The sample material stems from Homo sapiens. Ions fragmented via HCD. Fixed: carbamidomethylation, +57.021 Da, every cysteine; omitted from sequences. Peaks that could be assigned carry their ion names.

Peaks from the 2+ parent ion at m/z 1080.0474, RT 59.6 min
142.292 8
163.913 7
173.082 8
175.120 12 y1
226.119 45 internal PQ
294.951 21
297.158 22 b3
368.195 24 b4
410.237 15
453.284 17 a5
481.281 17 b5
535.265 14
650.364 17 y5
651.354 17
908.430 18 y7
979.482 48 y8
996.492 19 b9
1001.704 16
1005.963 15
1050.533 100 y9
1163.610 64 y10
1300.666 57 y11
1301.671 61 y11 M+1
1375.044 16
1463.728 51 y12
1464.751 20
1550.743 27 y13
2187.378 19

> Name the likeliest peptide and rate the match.
APQALQSYHLAAEEQLSFR (confident)